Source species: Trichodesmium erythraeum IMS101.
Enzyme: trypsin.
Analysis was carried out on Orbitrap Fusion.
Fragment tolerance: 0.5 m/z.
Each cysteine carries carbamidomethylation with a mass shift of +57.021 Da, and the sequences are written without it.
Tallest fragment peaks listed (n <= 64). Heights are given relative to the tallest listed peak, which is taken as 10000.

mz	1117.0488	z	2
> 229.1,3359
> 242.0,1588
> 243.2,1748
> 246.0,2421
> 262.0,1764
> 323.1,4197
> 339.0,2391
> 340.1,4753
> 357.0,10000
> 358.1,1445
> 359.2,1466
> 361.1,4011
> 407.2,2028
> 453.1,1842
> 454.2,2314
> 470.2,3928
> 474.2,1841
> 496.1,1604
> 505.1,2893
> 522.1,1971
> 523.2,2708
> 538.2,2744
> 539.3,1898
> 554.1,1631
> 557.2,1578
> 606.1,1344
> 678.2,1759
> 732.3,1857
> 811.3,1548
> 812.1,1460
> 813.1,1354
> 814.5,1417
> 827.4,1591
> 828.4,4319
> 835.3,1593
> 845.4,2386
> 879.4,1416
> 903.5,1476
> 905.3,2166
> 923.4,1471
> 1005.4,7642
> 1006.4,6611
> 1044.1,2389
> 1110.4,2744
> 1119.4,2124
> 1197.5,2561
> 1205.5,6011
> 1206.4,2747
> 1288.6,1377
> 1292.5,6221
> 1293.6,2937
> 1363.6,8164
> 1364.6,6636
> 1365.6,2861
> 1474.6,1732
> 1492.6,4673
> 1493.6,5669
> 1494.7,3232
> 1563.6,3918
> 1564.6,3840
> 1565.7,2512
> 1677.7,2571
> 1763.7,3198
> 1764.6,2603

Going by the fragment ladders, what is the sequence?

Neutral precursor mass: 2232.083 Da, from m/z 1117.0488 at charge 2+.

We read the y series from the C-terminus, starting from water plus a proton (19.018):
y2 262.0: +243.0 = a gap (could be D + K/Q, or E + N, or G + W, or R + S, in either order)
y3 361.1: +99.1 = V
y4 474.2: +113.1 = L/I
y? 845.4: +371.2 = unidentified residues
y? 1005.4: +160.0 = C(+57.02)
y? 1205.5: +200.1 = a gap (could be A + E, or L/I + S, or T + V, in either order)
y? 1292.5: +87.0 = S
y? 1363.6: +71.1 = A
y? 1492.6: +129.0 = E
y? 1563.6: +71.0 = A
y? 1763.7: +200.1 = a gap (could be A + E, or L/I + S, or T + V, in either order)
Gap between the last y ion and the whole peptide (MH+): 469.4 = unidentified residues

b series, N-terminal residue first, counted from a proton (1.007):
b2 229.1: +228.1 = a gap (could be D + L/I, or E + V, or M + P, or N + N, in either order)
b3 357.0: +127.9 = K/Q
b4 470.2: +113.2 = L/I
b5 557.2: +87.0 = S

From b 557.2, y 1563.6 and the neutral mass: 113.3 = L/I

That gives <228.1>(K/Q)LSLAEAS<200.1>C<371.2>LV<243.0>; these steps do not settle the rest. L is written for L/I.

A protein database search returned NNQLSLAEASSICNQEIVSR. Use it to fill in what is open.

228.1 = NN (calculated 228.086)
200.1 = SI (calculated 200.116)
371.2 = NQE (calculated 371.144)
243.0 = SR (calculated 243.133)
The whole peptide comes to 2232.080 Da, against 2232.083 measured.

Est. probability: 99%
Identified fragments:
y2 262.0
y3 361.1
y4 474.2
y7 845.4
y8 1005.4
y10 1205.5
y11 1292.5
y12 1363.6
y13 1492.6
y14 1563.6
y16 1763.7
b2 229.1
b3 357.0
b4 470.2
b5 557.2
y7-H2O 827.4
y7-NH3 828.4
b3-H2O 339.0
b3-NH3 340.1
b4-NH3 453.1
b9-H2O 923.4
y13-H2O or a14 1474.6
b3 M+1 358.1
y10 M+1 1206.4
y11 M+1 1293.6
y12 M+1 1364.6
y14 M+1 1564.6
y16 M+1 1764.6